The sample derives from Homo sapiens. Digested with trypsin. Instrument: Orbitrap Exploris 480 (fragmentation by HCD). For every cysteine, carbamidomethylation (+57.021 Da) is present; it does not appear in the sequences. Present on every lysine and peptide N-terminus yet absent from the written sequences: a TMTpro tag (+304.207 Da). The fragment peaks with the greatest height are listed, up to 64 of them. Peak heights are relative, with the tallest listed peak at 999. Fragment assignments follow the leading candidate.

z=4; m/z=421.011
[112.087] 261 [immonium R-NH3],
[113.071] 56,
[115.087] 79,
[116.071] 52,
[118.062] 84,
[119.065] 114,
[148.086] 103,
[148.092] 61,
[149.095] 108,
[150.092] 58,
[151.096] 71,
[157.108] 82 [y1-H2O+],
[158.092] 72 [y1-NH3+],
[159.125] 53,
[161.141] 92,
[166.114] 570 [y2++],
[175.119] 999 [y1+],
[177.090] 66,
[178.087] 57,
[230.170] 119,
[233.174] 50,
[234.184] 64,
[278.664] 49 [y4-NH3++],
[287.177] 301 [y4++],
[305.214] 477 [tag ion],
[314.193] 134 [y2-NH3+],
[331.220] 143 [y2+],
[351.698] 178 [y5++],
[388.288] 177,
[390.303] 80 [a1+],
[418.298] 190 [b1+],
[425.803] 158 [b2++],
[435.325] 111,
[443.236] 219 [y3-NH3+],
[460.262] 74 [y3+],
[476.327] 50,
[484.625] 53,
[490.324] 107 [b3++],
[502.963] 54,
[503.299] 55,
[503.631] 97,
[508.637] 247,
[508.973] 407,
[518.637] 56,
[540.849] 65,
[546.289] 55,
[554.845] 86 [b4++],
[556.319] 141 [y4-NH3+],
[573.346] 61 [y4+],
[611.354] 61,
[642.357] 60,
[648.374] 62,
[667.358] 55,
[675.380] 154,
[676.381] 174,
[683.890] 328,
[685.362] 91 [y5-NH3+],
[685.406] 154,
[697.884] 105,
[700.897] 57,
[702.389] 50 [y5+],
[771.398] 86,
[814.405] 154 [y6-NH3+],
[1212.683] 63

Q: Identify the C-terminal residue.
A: Arginine, R.

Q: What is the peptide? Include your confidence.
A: LKEEIERR
Confidence in the match: 0.99

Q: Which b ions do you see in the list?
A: b1, b2, b3 and b4.